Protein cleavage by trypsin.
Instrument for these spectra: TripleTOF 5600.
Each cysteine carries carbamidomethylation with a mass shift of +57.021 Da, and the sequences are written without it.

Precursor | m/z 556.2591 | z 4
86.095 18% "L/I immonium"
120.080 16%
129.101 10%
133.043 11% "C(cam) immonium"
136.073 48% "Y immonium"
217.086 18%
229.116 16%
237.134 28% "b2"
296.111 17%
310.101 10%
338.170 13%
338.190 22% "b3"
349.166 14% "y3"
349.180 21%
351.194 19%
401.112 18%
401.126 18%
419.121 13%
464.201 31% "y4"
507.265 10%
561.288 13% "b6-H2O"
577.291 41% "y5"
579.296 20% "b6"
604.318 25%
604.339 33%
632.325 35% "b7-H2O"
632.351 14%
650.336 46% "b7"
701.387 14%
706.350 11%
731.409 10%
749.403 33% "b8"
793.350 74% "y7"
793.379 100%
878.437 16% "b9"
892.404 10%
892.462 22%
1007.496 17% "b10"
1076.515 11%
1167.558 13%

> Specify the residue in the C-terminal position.
Lysine, K.

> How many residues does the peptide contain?
It contains 20 residues.

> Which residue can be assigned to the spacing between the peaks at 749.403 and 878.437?
The gap equals 129.034 and corresponds to glutamate (E), which has a residue mass of 129.043.

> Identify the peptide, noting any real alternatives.
#1 VHTPSGAVEECYVSELDSDK - very strong

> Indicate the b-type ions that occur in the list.
b2, b3, b6, b7, b8, b9 and b10.

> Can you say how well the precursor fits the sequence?
Error in ppm: +10.2 (calculated m/z 556.2534).

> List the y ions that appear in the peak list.
y3, y4, y5 and y7.

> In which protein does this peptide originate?
Filamin-C (FLNC, Q14315), residues 2444 to 2463.